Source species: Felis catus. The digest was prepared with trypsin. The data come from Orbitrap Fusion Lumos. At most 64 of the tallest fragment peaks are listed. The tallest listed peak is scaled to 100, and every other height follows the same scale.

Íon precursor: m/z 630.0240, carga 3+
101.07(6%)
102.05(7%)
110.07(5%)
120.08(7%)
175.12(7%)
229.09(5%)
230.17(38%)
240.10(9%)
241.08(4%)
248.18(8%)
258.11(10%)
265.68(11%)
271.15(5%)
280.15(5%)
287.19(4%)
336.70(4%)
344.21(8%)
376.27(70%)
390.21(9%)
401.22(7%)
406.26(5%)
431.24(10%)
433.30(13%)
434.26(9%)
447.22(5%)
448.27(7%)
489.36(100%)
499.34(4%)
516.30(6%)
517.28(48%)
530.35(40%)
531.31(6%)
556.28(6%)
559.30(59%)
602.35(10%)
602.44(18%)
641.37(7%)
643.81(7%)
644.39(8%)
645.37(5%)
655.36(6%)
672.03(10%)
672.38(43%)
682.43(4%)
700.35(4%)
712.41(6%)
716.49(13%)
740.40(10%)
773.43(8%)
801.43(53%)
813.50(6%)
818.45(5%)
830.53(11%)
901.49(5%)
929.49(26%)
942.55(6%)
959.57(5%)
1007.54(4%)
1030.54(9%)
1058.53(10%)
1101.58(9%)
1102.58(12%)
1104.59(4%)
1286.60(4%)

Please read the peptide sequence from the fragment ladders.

The precursor ion (m/z 630.0240, charge 3+) has a neutral mass of 1887.050 Da.

Reading from the C-terminal end, the y series starts at water plus a proton (19.018):
y1 376.27: +357.25 = K(+229.16)
y2 489.36: +113.09 = L/I
y3 602.44: +113.08 = L/I
y4 716.49: +114.05 = N
y5 830.53: +114.04 = N
y6 959.57: +129.04 = E
Last y ion to MH+: 928.49 = a gap, left open

The b ladder begins at 1.007 (a proton) and is read from the N-terminus:
b1 344.21: +343.20 = N with the terminal +229.16
b2 431.24: +87.03 = S
b3 559.30: +128.06 = Q
b4 672.38: +113.08 = L/I
b5 801.43: +129.05 = E
b6 929.49: +128.06 = Q
b7 1058.53: +129.04 = E
b9 1286.60: +228.07 = perhaps N + N
Beyond the last b ion, up to the whole peptide (MH+, less water): 583.45 = a gap, left open

Matched peptide: [+229.1629]-NSQLEQENNLLK[+229.1629]. Calculated mass: 1887.047 Da. Telling L from I takes more than these masses.

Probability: 0.99
Peaks accounted for:
- y2, 489.36
- y1, 376.27
- b3, 559.30
- b5, 801.43
- b4, 672.38
- cleaved tag, 230.17
- b6, 929.49
- y3, 602.44
- y4, 716.49
- y5, 830.53
- int(EQ), 258.11
- b7, 1058.53
- b2, 431.24
- int(EQ-H2O), 240.10
- a4, 644.39
- a5, 773.43
- b1, 344.21
- immonium E, 102.05
- immonium Q, 101.07
- a3, 531.31
- b4-NH3, 655.36
- y6-NH3, 942.55
- y5-NH3, 813.50
- y6, 959.57
- int(NN), 229.09
- a6, 901.49
- b9, 1286.60